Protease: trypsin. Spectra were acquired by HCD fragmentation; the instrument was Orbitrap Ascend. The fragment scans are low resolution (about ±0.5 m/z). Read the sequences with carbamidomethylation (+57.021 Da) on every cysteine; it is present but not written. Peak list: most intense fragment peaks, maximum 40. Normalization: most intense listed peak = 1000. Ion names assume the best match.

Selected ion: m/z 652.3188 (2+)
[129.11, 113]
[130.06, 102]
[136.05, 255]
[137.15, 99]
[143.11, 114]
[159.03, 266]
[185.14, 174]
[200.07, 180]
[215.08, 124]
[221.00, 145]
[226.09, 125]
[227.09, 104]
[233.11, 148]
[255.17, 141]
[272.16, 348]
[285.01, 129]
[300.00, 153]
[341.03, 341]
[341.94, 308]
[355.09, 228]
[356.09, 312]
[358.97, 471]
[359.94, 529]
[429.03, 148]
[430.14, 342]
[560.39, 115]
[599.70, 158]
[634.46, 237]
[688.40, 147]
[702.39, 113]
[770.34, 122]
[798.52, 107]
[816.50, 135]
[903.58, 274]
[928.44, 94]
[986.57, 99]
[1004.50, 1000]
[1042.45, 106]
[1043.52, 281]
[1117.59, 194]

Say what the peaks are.
m/z 185.14: y1
m/z 688.40: y5
m/z 816.50: y6
m/z 903.58: y7
m/z 1004.50: y8
m/z 1117.59: y9
m/z 986.57: y8-H2O
m/z 272.16: a2

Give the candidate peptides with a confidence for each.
{"WLTSQTCEIR[Label:13C(6)15N(4)]": "almost certain, 99%"}

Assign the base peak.
The peak at m/z 1004.50 is assigned to y8, which represents the last 8 residues (TSQTCEIR), charge 1+.

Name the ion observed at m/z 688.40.
For m/z 688.40, the assignment is y5: the last 5 residues (TCEIR), charge 1+.

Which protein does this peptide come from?
WD repeat and coiled-coil-containing protein (WDCP, Q9H6R7), residues 100 to 109.

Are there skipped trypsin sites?
None.